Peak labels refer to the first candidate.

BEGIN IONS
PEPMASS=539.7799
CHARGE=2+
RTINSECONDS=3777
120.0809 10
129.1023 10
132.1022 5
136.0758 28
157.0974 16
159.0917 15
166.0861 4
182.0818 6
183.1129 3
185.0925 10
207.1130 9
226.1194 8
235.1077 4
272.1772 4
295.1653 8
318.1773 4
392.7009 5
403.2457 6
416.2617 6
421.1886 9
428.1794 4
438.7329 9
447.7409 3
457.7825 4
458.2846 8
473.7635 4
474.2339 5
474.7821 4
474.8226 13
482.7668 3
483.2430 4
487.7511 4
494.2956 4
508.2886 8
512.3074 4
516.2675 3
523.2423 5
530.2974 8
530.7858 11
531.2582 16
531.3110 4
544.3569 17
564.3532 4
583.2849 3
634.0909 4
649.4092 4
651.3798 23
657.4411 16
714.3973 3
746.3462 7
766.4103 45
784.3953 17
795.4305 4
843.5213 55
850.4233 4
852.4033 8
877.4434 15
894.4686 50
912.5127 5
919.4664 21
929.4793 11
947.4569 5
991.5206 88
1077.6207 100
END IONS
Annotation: y1 132.1022, y2 295.1653, y4 564.3532, y5 651.3798, y6 766.4103, y7 894.4686, y7++ 447.7409, y8 991.5206, b2 185.0925, b4 428.1794, b7 784.3953, b7++ 392.7009, b8 947.4569, b8++ 474.2339, y7-NH3 877.4434, y7-H2O++ 438.7329, y8-NH3++ 487.7511, a2 157.0974, a8 919.4664, int PQ 226.1194, Imm-Y 136.0758
Possible sequences:
* SPQDSRLYL	0.99
Formula: C47H75N13O16
Precursor mass error: -0.2 ppm
Matched intensity: 46%
Backbone bonds with an ion: 7 of 8
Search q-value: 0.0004
From protein: TBC1 domain family member 17 (TBC1D17, Q9HA65)
Species: Homo sapiens
Stretches of unproven order: R6-L7

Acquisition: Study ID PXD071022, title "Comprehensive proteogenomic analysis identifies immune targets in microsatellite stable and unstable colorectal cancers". Sample from Homo sapiens. Sample details: material: primary tumor tissue (colon); clinical group: colorectal adenocarcinoma; extract: HLA class I peptides (W6/32 immunoprecipitation). Enzyme field: none; sample not digested. The data come from Orbitrap Ascend.